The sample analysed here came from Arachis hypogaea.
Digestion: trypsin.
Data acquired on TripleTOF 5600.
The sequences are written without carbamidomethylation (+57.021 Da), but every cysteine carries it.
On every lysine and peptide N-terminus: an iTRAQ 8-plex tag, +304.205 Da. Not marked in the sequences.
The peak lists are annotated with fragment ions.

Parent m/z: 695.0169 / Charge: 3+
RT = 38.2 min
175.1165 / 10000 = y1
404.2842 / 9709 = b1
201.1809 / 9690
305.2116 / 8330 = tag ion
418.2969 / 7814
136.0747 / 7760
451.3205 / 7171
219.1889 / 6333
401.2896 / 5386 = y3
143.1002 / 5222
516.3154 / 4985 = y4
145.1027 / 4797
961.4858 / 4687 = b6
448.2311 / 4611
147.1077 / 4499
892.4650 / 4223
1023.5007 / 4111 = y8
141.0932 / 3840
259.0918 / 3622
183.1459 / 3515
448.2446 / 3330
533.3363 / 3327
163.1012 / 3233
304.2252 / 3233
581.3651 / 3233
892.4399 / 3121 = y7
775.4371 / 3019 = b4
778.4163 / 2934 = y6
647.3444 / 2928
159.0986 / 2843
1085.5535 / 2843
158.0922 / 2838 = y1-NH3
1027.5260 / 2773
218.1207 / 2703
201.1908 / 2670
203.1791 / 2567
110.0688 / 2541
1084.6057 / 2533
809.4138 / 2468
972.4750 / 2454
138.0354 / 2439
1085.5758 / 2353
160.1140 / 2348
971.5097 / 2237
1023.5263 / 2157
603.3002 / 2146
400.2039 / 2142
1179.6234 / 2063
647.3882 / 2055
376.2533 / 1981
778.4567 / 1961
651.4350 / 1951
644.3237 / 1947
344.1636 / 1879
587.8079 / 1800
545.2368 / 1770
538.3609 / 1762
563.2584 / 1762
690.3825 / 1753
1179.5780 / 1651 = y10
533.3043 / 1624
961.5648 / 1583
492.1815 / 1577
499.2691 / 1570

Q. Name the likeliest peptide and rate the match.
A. VENQEGVMNFDDILR
Estimated probability: 99%

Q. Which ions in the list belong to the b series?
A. b1, b4 and b6.